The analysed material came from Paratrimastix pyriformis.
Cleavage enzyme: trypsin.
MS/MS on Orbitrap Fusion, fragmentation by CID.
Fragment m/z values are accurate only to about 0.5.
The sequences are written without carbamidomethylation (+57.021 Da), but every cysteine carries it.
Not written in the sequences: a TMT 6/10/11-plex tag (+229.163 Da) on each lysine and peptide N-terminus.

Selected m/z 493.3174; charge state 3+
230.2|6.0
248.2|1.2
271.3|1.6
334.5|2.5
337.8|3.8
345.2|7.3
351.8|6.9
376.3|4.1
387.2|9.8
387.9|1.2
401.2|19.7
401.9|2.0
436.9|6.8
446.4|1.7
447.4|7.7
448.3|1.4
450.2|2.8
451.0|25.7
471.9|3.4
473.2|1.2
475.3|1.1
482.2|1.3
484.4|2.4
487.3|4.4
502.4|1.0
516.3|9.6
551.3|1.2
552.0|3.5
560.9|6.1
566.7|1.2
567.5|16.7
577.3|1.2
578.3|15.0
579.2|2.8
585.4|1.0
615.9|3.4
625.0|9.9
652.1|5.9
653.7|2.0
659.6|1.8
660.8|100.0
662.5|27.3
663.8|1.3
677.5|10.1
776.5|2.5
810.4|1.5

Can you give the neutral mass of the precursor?
The expression (m/z − 1.00728) × 3 evaluates to 1476.930 Da.

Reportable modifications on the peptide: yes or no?
None to report.

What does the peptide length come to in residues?
It contains 7 residues.

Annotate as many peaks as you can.
| m/z | ion |
|---|---|
| 345.2 | b_1 |
| 351.8 | b_2^2 |
| 376.3 | y_1 |
| 401.2 | b_3^2 |
| 447.4 | y_2 |
| 448.3 | y_2 iso1 |
| 451.0 | b_4^2 |
| 516.3 | b_5^2 |
| 552.0 | b_6^2 |
| 567.5 | y_6^2 |
| 578.3 | y_3 |
| 579.2 | y_3 iso1 |
| 677.5 | y_4 |
| 776.5 | y_5 |

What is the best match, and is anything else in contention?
{"DKVVMAK": "99%"}